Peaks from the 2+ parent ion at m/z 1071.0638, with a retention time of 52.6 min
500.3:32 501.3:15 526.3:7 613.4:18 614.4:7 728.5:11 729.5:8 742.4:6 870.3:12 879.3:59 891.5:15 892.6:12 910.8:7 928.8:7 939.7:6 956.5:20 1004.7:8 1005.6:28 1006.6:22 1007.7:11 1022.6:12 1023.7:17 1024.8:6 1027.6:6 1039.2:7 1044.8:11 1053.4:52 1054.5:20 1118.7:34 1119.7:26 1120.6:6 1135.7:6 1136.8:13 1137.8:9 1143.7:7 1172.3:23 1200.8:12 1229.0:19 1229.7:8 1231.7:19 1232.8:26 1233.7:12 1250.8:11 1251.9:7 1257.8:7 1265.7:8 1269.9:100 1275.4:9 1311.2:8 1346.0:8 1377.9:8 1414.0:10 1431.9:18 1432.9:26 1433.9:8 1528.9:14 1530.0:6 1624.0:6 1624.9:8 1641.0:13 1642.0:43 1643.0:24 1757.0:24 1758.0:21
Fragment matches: 500.3: y4 | 613.4: y5 | 728.5: y6 | 891.5: y7 | 1005.6: y8 | 1118.7: y9 | 1231.7: y10 | 1431.9: y12 | 1757.0: y15 | 879.3: y15++ | 928.8: y16++ | 910.8: b9 | 1023.7: b10 | 1136.8: b11 | 1250.8: b12 | 1528.9: b14 | 1642.0: b15 | 1232.8: b12-H2O | 1624.0: b15-H2O | 1624.9: b15-NH3 | 501.3: y4 iso1 | 614.4: y5 iso1 | 1006.6: y8 iso1 | 1024.8: b10 iso1 | 1119.7: y9 iso1 | 1137.8: b11 iso1 | 1233.7: b12-H2O iso1 | 1251.9: b12 iso1 | 1530.0: b14 iso1 | 1643.0: b15 iso1 | 1758.0: y15 iso1
Plausible peptides:
1. GLDVPQ(deam)VSLIINYDLPNNR [70%]
2. GLDVPQVSLIIN(deam)YDLPNNR [20%]
Localization is not certain.
Species: Homo sapiens
Measured neutral mass: 2140.113 Da

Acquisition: This sample is of Homo sapiens origin. Recorded for this sample: strain: HEK293T; material: cells; treatment: bait: MALAT1-targeting guide RNA; method: CARPID proximity labelling, LC-MS/MS. Peptides were generated by digestion with trypsin. Fragment masses are of low resolution, good to about 0.5 m/z.